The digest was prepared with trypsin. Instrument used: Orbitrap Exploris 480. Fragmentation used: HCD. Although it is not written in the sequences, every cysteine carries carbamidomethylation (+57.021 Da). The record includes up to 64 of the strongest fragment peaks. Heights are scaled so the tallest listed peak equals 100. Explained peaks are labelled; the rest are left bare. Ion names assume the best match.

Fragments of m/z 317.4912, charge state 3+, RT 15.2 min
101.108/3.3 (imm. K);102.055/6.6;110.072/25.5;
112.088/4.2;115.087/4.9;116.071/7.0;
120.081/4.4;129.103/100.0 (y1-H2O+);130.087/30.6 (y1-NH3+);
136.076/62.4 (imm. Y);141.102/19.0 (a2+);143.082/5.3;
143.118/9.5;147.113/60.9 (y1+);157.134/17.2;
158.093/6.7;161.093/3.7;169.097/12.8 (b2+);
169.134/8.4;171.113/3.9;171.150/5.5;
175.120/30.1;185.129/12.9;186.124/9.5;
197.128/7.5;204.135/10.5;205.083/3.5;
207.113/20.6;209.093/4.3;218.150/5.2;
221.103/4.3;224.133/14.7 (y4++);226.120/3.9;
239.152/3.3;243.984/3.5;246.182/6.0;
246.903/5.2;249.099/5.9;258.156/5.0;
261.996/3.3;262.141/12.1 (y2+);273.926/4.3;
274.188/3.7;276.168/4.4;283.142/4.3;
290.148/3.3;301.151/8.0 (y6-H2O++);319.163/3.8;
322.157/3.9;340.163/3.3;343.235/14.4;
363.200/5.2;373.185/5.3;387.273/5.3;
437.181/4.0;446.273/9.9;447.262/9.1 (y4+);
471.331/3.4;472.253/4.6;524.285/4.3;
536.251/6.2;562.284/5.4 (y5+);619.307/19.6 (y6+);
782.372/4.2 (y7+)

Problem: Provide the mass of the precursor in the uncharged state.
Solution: 949.452 Da, from (m/z − 1.00728) × 3.

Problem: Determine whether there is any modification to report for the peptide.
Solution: None to report.

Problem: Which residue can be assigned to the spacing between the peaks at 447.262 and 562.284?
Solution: The difference is 115.022, which corresponds to aspartate (D), residue mass 115.027.

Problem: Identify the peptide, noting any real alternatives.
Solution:
- PAYGDGKDK (very likely, 95%)

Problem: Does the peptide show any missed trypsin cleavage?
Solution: 1: after K7.

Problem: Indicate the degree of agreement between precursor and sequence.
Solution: The computed m/z is 317.4908; the error is therefore +1.3 ppm.